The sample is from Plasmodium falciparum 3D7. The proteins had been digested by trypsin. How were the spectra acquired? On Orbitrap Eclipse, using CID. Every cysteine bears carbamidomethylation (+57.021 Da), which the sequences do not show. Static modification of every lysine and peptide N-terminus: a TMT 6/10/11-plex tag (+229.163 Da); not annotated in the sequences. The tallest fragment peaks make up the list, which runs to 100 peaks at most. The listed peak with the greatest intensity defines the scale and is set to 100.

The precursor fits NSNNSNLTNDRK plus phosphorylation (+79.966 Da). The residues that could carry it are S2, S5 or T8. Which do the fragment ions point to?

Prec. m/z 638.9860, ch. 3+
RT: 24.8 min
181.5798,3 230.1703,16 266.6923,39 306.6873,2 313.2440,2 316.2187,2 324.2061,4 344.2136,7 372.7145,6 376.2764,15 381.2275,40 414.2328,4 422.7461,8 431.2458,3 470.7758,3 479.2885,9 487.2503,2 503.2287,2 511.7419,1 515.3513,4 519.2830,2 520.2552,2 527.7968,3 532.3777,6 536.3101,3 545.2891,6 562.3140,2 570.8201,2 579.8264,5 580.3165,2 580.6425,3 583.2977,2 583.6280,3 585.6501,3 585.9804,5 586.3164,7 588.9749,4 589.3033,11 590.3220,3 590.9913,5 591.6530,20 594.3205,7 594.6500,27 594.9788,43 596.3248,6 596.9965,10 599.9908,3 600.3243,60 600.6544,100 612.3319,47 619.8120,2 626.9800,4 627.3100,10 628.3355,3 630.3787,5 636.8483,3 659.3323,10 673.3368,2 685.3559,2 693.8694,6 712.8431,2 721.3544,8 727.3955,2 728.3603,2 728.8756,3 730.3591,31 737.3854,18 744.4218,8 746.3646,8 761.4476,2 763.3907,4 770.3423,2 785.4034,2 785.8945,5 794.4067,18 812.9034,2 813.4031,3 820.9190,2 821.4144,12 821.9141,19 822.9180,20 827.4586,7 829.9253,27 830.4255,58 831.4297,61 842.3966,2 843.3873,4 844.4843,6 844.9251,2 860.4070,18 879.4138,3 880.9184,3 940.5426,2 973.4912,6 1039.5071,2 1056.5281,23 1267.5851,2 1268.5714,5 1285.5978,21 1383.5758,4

The modified residue is T8: NSNNSNLT(+79.97)NDRK. Judged by b5 at 746.3646, b6 at 860.4070 and b7 at 973.4912, the fit is to T8 and not to S5. T8 accounts for b4 at 659.3323, b5 at 746.3646 and b6 at 860.4070, which S2 cannot do.

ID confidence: near certain, 99%
Matched peaks: 230.1703 tag ion | 266.6923 y2 2+ | 316.2187 a1 | 324.2061 y3 2+ | 344.2136 b1 | 372.7145 y4-NH3 2+ | 376.2764 y1 | 381.2275 y4 2+ | 422.7461 y5-H3PO4 2+ | 431.2458 b2 | 479.2885 y6-H3PO4 2+ | 515.3513 y2-NH3 | 532.3777 y2 | 536.3101 y7-H3PO4 2+ | 545.2891 b3 | 579.8264 y8-H3PO4 2+ | 619.8120 y8-H2O 2+ | 630.3787 y3-NH3 | 636.8483 y9-H3PO4 2+ | 659.3323 b4 | 693.8694 y10-H3PO4 2+ | 721.3544 b11-H3PO4 2+ | 728.3603 b5-H2O | 737.3854 y11-H3PO4 2+ | 744.4218 y4-NH3 | 746.3646 b5 | 761.4476 y4 | 770.3423 b11 2+ | 842.3966 b6-H2O | 843.3873 b6-NH3 | 844.4843 y5-H3PO4 | 860.4070 b6 | 973.4912 b7 | 1056.5281 b8-H3PO4 | 1285.5978 b10-H3PO4 | 1383.5758 b10